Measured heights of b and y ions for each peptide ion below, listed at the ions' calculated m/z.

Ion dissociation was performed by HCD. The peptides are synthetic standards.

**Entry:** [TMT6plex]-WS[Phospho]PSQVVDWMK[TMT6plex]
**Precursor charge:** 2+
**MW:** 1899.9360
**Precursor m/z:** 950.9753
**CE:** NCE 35
│ m/z │ RA │ annotation │
│ 376.276 │ 53 │ y1+ │
│ 416.250 │ 33 │ b1+ │
│ 507.316 │ 23 │ y2+ │
│ 583.248 │ 16 │ b2+ │
│ 693.396 │ 100 │ y3+ │
│ 808.422 │ 27 │ y4+ │
│ 907.491 │ 24 │ y5+ │
│ 1006.559 │ 15 │ y6+ │
│ 1093.528 │ 6 │ b7+ │
│ 1134.618 │ 9 │ y7+ │
│ 1208.555 │ 9 │ b8+ │
│ 1318.703 │ 62 │ y9+ │

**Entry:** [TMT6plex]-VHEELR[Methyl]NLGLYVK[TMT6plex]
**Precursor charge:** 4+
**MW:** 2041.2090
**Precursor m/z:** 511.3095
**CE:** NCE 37
│ m/z │ RA │ annotation │
│ 233.652 │ 4 │ b2++ │
│ 238.176 │ 2 │ y2++ │
│ 298.174 │ 3 │ b3++ │
│ 329.239 │ 10 │ b1+ │
│ 362.695 │ 3 │ b4++ │
│ 374.547 │ 5 │ b7+++ │
│ 376.276 │ 88 │ y1+ │
│ 412.242 │ 5 │ b8+++ │
│ 431.249 │ 13 │ b9+++ │
│ 466.298 │ 7 │ b2+ │
│ 475.344 │ 60 │ y2+ │
│ 504.295 │ 3 │ b6++ │
│ 561.317 │ 12 │ b7++ │
│ 595.340 │ 4 │ b3+ │
│ 617.859 │ 7 │ b8++ │
│ 638.407 │ 21 │ y3+ │
│ 646.370 │ 100 │ b9++ │
│ 659.924 │ 2 │ y9++ │
│ 702.912 │ 46 │ b10++ │
│ 724.383 │ 4 │ b4+ │
│ 751.492 │ 1 │ y4+ │
│ 784.443 │ 10 │ b11++ │
│ 788.967 │ 1 │ y11++ │

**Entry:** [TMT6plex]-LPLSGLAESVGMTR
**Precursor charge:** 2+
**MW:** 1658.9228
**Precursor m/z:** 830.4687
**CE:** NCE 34
│ m/z │ RA │ annotation │
│ 175.119 │ 8 │ y1+ │
│ 276.167 │ 2 │ y2+ │
│ 343.254 │ 97 │ b1+ │
│ 390.189 │ 2 │ y7++ │
│ 440.307 │ 3 │ b2+ │
│ 464.229 │ 3 │ y4+ │
│ 553.391 │ 6 │ b3+ │
│ 563.297 │ 1 │ y5+ │
│ 640.423 │ 3 │ b4+ │
│ 650.329 │ 13 │ y6+ │
│ 659.345 │ 8 │ y13++ │
│ 697.445 │ 3 │ b5+ │
│ 779.372 │ 3 │ y7+ │
│ 810.529 │ 5 │ b6+ │
│ 850.409 │ 6 │ y8+ │
│ 881.566 │ 3 │ b7+ │
│ 963.493 │ 2 │ y9+ │
│ 1010.608 │ 5 │ b8+ │
│ 1020.514 │ 7 │ y10+ │
│ 1097.640 │ 4 │ b9+ │
│ 1107.546 │ 12 │ y11+ │
│ 1196.709 │ 2 │ b10+ │
│ 1220.630 │ 3 │ y12+ │
│ 1253.730 │ 2 │ b11+ │
│ 1317.683 │ 100 │ y13+ │
│ 1485.818 │ 2 │ b13+ │

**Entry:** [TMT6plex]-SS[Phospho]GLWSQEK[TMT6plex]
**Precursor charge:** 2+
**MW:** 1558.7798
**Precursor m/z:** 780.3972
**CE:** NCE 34
│ m/z │ RA │ annotation │
│ 317.202 │ 42 │ b1+ │
│ 376.276 │ 100 │ y1+ │
│ 484.201 │ 17 │ b2+ │
│ 505.318 │ 35 │ y2+ │
│ 541.222 │ 8 │ b3+ │
│ 633.377 │ 26 │ y3+ │
│ 654.306 │ 18 │ b4+ │
│ 720.409 │ 70 │ y4+ │
│ 840.385 │ 8 │ b5+ │
│ 906.488 │ 50 │ y5+ │
│ 1076.594 │ 46 │ y7+ │

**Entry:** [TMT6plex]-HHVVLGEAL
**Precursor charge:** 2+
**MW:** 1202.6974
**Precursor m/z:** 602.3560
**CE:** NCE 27
│ m/z │ RA │ annotation │
│ 132.102 │ 2 │ y1+ │
│ 203.139 │ 7 │ y2+ │
│ 351.716 │ 23 │ b4++ │
│ 367.229 │ 4 │ b1+ │
│ 389.203 │ 2 │ y4+ │
│ 408.258 │ 20 │ b5++ │
│ 436.769 │ 12 │ b6++ │
│ 501.290 │ 54 │ b7++ │
│ 502.287 │ 14 │ y5+ │
│ 504.288 │ 8 │ b2+ │
│ 536.809 │ 45 │ b8++ │
│ 601.356 │ 3 │ y6+ │
│ 603.356 │ 100 │ b3+ │
│ 702.425 │ 18 │ b4+ │
│ 815.509 │ 6 │ b5+ │
│ 872.530 │ 2 │ b6+ │
│ 1001.573 │ 3 │ b7+ │

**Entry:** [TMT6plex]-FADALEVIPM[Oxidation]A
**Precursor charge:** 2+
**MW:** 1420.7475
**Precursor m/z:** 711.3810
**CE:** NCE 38
│ m/z │ RA │ annotation │
│ 237.090 │ 24 │ y2+ │
│ 334.143 │ 100 │ y3+ │
│ 377.239 │ 5 │ b1+ │
│ 447.227 │ 2 │ y4+ │
│ 448.276 │ 5 │ b2+ │
│ 563.303 │ 25 │ b3+ │
│ 634.340 │ 22 │ b4+ │
│ 747.424 │ 23 │ b5+ │
│ 876.466 │ 83 │ b6+ │
│ 975.535 │ 37 │ b7+ │
│ 1088.619 │ 6 │ b8+ │

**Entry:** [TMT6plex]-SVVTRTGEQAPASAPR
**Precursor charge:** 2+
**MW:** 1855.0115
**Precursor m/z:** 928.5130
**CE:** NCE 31
│ m/z │ RA │ annotation │
│ 175.119 │ 41 │ y1+ │
│ 272.172 │ 66 │ y2+ │
│ 343.209 │ 23 │ y3+ │
│ 416.271 │ 22 │ b2+ │
│ 430.241 │ 13 │ y4+ │
│ 515.339 │ 22 │ b3+ │
│ 598.331 │ 49 │ y6+ │
│ 616.387 │ 10 │ b4+ │
│ 620.823 │ 8 │ y12++ │
│ 669.368 │ 20 │ y7+ │
│ 720.881 │ 10 │ y14++ │
│ 757.412 │ 38 │ b13++ │
│ 770.416 │ 14 │ y15++ │
│ 772.488 │ 25 │ b5+ │
│ 792.931 │ 78 │ b14++ │
│ 797.426 │ 100 │ y8+ │
│ 841.457 │ 16 │ b15++ │
│ 873.536 │ 10 │ b6+ │
│ 983.490 │ 21 │ y10+ │
│ 1059.600 │ 63 │ b8+ │
│ 1084.538 │ 27 │ y11+ │
│ 1187.658 │ 12 │ b9+ │

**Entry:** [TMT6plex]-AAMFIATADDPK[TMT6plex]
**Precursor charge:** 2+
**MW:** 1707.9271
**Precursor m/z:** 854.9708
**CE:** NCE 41
│ m/z │ RA │ annotation │
│ 301.207 │ 22 │ b1+ │
│ 372.244 │ 36 │ b2+ │
│ 376.276 │ 17 │ y1+ │
│ 473.328 │ 100 │ y2+ │
│ 503.285 │ 36 │ b3+ │
│ 588.355 │ 3 │ y3+ │
│ 650.353 │ 29 │ b4+ │
│ 763.437 │ 10 │ b5+ │
│ 774.419 │ 1 │ y5+ │
│ 834.474 │ 6 │ b6+ │
│ 935.522 │ 2 │ b7+ │
│ 1121.586 │ 1 │ b9+ │
│ 1236.613 │ 2 │ b10+ │

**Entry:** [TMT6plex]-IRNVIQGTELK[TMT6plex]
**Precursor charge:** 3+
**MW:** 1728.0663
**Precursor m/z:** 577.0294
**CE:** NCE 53
│ m/z │ RA │ annotation │
│ 250.181 │ 100 │ b2++ │
│ 307.203 │ 91 │ b3++ │
│ 343.254 │ 68 │ b1+ │
│ 356.737 │ 23 │ b4++ │
│ 376.276 │ 100 │ y1+ │
│ 413.279 │ 9 │ b5++ │
│ 477.308 │ 12 │ b6++ │
│ 489.360 │ 40 │ y2+ │
│ 499.355 │ 17 │ b2+ │
│ 505.819 │ 11 │ b7++ │
│ 509.311 │ 3 │ y7++ │
│ 556.343 │ 4 │ b8++ │
│ 613.398 │ 21 │ b3+ │
│ 618.402 │ 12 │ y3+ │
│ 712.467 │ 13 │ b4+ │
│ 719.450 │ 7 │ y4+ │
│ 776.472 │ 8 │ y5+ │
│ 825.551 │ 7 │ b5+ │
│ 953.609 │ 3 │ b6+ │

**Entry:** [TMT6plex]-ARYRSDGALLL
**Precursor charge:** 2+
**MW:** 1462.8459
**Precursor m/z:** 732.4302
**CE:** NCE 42
│ m/z │ RA │ annotation │
│ 132.102 │ 11 │ y1+ │
│ 245.186 │ 27 │ y2+ │
│ 301.207 │ 17 │ b1+ │
│ 432.256 │ 16 │ b5++ │
│ 457.308 │ 11 │ b2+ │
│ 489.770 │ 100 │ b6++ │
│ 504.280 │ 7 │ y9++ │
│ 518.280 │ 28 │ b7++ │
│ 553.799 │ 33 │ b8++ │
│ 610.341 │ 27 │ b9++ │
│ 620.372 │ 8 │ b3+ │
│ 666.883 │ 15 │ b10++ │
│ 1007.552 │ 8 │ y9+ │

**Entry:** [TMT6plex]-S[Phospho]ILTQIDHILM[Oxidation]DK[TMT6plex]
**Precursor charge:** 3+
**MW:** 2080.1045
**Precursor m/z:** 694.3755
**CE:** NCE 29
│ m/z │ RA │ annotation │
│ 319.673 │ 1 │ y3++ │
│ 376.215 │ 4 │ y4++ │
│ 376.276 │ 30 │ y1+ │
│ 397.169 │ 7 │ b1+ │
│ 432.757 │ 2 │ y5++ │
│ 491.303 │ 19 │ y2+ │
│ 501.286 │ 24 │ y6++ │
│ 558.800 │ 8 │ y7++ │
│ 609.310 │ 100 │ b8++ │
│ 615.342 │ 4 │ y8++ │
│ 623.337 │ 9 │ b3+ │
│ 638.338 │ 28 │ y3+ │
│ 665.852 │ 51 │ b9++ │
│ 722.394 │ 20 │ b10++ │
│ 729.895 │ 3 │ y10++ │
│ 751.422 │ 59 │ y4+ │
│ 786.437 │ 4 │ y11++ │
│ 795.912 │ 5 │ b11++ │
│ 842.979 │ 4 │ y12++ │
│ 852.443 │ 6 │ b5+ │
│ 853.425 │ 4 │ b12++ │
│ 864.506 │ 12 │ y5+ │
│ 1001.565 │ 3 │ y6+ │
│ 1080.554 │ 20 │ b7+ │
│ 1116.592 │ 2 │ y7+ │
│ 1217.613 │ 2 │ b8+ │

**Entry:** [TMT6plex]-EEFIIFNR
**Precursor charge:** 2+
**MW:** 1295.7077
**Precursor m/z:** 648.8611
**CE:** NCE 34
│ m/z │ RA │ annotation │
│ 175.119 │ 100 │ y1+ │
│ 289.162 │ 12 │ y2+ │
│ 359.213 │ 45 │ b1+ │
│ 436.230 │ 17 │ y3+ │
│ 488.255 │ 48 │ b2+ │
│ 549.314 │ 16 │ y4+ │
│ 635.324 │ 72 │ b3+ │
│ 662.398 │ 15 │ y5+ │
│ 748.408 │ 98 │ b4+ │
│ 809.467 │ 30 │ y6+ │
│ 861.492 │ 74 │ b5+ │
│ 938.509 │ 24 │ y7+ │
│ 1008.560 │ 21 │ b6+ │
│ 1122.603 │ 19 │ b7+ │

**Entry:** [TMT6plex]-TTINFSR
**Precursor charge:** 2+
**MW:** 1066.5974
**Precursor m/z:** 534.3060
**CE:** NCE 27
│ m/z │ RA │ annotation │
│ 175.119 │ 100 │ y1+ │
│ 262.151 │ 7 │ y2+ │
│ 331.218 │ 32 │ b1+ │
│ 409.219 │ 6 │ y3+ │
│ 432.266 │ 16 │ b2+ │
│ 523.262 │ 12 │ y4+ │
│ 545.350 │ 41 │ b3+ │
│ 636.346 │ 13 │ y5+ │
│ 659.393 │ 77 │ b4+ │
│ 737.394 │ 33 │ y6+ │
│ 806.461 │ 48 │ b5+ │
│ 893.493 │ 59 │ b6+ │